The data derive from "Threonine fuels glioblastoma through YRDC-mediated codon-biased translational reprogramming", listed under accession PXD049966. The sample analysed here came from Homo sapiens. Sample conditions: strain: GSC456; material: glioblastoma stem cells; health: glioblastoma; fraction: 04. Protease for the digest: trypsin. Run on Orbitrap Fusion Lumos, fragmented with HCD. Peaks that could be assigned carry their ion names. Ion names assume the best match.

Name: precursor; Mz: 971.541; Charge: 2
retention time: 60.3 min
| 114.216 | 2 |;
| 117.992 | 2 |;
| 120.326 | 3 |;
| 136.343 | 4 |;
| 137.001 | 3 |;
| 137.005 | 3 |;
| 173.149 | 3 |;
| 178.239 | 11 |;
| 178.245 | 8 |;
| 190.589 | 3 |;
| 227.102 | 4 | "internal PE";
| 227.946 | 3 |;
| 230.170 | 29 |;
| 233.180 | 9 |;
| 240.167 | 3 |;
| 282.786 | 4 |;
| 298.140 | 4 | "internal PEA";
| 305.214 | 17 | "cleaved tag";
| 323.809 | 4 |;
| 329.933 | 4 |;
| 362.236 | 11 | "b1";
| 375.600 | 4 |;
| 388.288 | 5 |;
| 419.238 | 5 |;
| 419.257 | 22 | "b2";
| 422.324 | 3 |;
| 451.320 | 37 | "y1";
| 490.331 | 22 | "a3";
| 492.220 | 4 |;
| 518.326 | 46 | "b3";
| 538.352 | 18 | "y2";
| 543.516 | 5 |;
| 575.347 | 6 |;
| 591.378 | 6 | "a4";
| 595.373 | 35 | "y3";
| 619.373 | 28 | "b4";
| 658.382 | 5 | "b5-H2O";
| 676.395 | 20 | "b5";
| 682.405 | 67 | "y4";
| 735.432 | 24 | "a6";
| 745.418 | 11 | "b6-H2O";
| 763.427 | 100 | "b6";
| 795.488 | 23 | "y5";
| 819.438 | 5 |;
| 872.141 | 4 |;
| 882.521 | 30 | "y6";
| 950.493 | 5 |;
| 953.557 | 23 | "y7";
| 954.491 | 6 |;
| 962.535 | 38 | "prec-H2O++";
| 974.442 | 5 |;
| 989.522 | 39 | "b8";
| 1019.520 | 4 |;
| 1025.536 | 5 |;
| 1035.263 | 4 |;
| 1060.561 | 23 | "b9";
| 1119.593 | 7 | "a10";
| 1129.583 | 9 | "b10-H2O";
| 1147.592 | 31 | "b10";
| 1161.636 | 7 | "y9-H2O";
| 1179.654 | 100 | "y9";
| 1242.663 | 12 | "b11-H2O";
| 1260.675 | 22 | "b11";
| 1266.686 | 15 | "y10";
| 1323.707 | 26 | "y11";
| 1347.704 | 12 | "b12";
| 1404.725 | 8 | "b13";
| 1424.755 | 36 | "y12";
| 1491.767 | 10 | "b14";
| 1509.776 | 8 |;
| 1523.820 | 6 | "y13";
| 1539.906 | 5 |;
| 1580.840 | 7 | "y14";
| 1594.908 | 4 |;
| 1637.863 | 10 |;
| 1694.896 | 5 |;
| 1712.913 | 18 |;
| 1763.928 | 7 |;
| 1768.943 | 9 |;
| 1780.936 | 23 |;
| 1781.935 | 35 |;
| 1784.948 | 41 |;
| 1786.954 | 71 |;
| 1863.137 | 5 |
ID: [+304.2071]-GGVTGSPEASISGSK[+304.2071]
Confidence: near certain, 99%
PTMs: a TMTpro tag on the N-terminus and a TMTpro tag on K15 | Elemental formula: C70[13C]14H142N18[15N]4O29 | Intensity explained: 70% | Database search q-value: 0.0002 | Precursor neutral mass: 1941.067 Da